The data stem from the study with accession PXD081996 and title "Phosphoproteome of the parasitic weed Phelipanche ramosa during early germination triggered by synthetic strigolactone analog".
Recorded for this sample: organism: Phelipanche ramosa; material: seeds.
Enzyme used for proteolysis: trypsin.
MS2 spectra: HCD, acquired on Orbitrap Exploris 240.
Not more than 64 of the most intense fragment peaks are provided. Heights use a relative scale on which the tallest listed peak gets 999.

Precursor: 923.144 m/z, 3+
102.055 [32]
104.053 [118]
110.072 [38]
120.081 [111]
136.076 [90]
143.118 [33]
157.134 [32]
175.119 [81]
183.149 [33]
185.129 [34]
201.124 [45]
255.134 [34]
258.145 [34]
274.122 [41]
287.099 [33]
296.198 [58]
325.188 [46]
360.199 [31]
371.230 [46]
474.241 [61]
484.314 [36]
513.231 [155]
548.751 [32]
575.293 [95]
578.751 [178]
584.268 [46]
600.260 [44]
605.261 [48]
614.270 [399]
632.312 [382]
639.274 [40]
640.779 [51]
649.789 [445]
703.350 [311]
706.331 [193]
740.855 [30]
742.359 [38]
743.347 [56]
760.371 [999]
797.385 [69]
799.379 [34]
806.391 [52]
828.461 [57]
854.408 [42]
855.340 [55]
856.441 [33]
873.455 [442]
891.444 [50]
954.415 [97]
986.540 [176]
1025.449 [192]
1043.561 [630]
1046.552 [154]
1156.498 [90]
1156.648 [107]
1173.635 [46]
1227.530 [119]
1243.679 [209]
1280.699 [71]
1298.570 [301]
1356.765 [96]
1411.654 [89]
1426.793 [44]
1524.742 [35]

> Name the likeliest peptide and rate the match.
LSHDADAEVSMAAIISLGLIGAGTNNAR
Probability: 99%

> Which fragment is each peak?
| m/z | ion |
|---|---|
| 175.119 | y(1) |
| 360.199 | y(3) |
| 474.241 | y(4) |
| 575.293 | y(5) |
| 632.312 | y(6) |
| 703.350 | y(7) |
| 760.371 | y(8) |
| 873.455 | y(9) |
| 986.540 | y(10) |
| 1043.561 | y(11) |
| 1156.648 | y(12) |
| 1243.679 | y(13) |
| 1356.765 | y(14) |
| 856.441 | y(26)+++ |
| 201.124 | b(2) |
| 639.274 | b(6) |
| 1025.449 | b(10) |
| 513.231 | b(10)++ |
| 1156.498 | b(11) |
| 578.751 | b(11)++ |
| 1227.530 | b(12) |
| 614.270 | b(12)++ |
| 1298.570 | b(13) |
| 649.789 | b(13)++ |
| 1411.654 | b(14) |
| 706.331 | b(14)++ |
| 1524.742 | b(15) |
| 806.391 | b(16)++ |
| 891.444 | b(18)++ |
| 742.359 | y(8)-H2O |
| 743.347 | y(8)-NH3 |
| 605.261 | b(12)-H2O++ |
| 640.779 | b(13)-H2O++ |
| 797.385 | b(16)-H2O++ |
| 157.134 | internal-AI-CO |
| 185.129 | internal-AI |
| 258.145 | internal-SLG |
| 274.122 | internal-MAA |
| 371.230 | internal-ISLG |
| 102.055 | immonium E |
| 104.053 | immonium M |
| 110.072 | immonium H |